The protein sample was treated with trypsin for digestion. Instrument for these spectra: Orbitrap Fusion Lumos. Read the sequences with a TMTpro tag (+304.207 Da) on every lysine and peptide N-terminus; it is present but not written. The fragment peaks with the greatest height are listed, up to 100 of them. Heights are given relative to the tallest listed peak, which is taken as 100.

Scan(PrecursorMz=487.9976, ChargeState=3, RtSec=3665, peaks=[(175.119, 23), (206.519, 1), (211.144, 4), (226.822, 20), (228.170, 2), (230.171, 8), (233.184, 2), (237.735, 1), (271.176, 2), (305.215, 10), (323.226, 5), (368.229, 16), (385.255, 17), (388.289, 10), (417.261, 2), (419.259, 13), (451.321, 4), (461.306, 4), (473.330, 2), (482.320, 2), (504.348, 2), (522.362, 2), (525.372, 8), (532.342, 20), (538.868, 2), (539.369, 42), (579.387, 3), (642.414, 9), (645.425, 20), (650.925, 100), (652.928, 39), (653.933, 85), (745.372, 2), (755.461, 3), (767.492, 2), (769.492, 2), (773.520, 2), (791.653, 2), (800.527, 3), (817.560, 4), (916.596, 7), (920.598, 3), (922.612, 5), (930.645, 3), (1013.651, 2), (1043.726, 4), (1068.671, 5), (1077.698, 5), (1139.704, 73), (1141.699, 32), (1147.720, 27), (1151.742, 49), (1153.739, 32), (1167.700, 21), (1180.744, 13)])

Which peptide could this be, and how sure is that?
NLLKPLR, 98%

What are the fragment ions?
y1	175.119
y2-NH3	271.176
whole tag	305.215
y3-NH3	368.229
y3	385.255
b1	419.259
p-NH3^3	482.320
a2	504.348
y6^2	522.362
b2	532.342
b4^2	539.369
b5-NH3^2	579.387
b3	645.425
y4-NH3	800.527
y4	817.560
y5	930.645
y6	1043.726

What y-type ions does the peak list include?
y1, y3, y4, y5 and y6.

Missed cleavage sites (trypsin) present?
Missed sites: 0.

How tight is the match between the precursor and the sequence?
The error is +1.5 ppm relative to the theoretical m/z of 487.9969.